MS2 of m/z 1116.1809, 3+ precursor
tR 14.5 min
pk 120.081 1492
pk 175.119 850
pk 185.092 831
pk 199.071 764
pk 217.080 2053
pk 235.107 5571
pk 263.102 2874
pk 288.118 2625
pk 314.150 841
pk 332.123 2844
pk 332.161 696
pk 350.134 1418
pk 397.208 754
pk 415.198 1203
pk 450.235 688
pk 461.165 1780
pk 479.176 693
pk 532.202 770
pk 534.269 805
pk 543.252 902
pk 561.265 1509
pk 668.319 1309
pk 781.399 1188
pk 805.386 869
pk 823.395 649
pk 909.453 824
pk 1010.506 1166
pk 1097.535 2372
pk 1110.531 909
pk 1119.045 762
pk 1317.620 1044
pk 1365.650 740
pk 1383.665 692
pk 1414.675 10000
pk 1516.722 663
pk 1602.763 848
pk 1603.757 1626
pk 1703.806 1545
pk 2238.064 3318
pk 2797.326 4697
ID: DFSEAPSFTQPLADHTSTPGYSTQLFC[Carbamidomethyl]SVR (prob. 99%)
Formula: C147H216N38O50S; Explained intensity: 86%; Bonds covered: 15 of 29; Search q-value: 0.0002; Residues whose order the peaks leave open: D1-F2, P6-Q10, P11-H15, S17-T18, G20-Y21, F26-V29
Peaks accounted for:
y12 1414.675
a2 235.107
y25 2797.326
b2 263.102
b3-H2O 332.123
int(SEA) 288.118
y9 1097.535
int(SE) 217.080
b4-H2O 461.165
y14 isotope 1603.757
y15 1703.806
int(PSFTQ) 561.265
imm(F) 120.081
b3 350.134
y5 668.319
y6 781.399
y8 1010.506
y11 1317.620
y20-NH3++ 1110.531
y1 175.119
y14 1602.763
int(PSF-H2O) 314.150
int(PS) 185.092
y7 909.453
int(PLADH) 534.269
b5-H2O 532.202
int(SE-H2O) 199.071
y20++ 1119.045
int(PLAD) 397.208
int(PSF) 332.161
b4 479.176

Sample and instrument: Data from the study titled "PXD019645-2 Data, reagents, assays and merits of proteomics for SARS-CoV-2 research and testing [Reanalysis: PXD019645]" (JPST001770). Digestion enzyme: trypsin. The measurements were made on Orbitrap Fusion Lumos.